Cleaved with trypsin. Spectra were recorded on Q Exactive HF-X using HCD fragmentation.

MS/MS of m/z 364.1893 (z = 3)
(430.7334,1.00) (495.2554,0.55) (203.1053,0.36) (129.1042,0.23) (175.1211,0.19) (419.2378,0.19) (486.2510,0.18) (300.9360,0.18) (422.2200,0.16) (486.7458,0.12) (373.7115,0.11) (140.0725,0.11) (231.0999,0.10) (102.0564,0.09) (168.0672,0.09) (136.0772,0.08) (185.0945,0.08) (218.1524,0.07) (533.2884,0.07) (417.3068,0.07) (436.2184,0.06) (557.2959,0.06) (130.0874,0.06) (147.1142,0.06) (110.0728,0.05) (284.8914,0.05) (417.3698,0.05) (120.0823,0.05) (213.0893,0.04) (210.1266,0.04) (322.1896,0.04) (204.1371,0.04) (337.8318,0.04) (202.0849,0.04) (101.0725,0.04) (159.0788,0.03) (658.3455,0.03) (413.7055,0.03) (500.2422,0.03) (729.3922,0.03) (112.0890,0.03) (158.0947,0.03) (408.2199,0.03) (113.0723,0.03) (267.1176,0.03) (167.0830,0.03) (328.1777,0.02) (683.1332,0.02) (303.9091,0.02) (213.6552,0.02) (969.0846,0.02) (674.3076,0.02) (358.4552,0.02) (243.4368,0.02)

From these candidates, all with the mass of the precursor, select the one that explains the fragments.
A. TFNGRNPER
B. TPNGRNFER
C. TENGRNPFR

Selected: C, TENGRNPFR. Number of matched b and y ions: 2 for A, 2 for B and 8 for C.

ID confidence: very strong
Assignments:
- 102.0564: imm. E
- 112.0890: imm. R-NH3
- 120.0823: imm. F
- 158.0947: y1-NH3
- 175.1211: y1
- 203.1053: a2
- 210.1266: y3++
- 213.0893: b2-H2O
- 231.0999: b2
- 322.1896: y2
- 328.1777: int NGR
- 373.7115: y6++
- 422.2200: y7-NH3++
- 430.7334: y7++
- 486.2510: y8-H2O++
- 486.7458: y8-NH3++
- 495.2554: y8++
- 533.2884: y4
- 729.3922: y6-NH3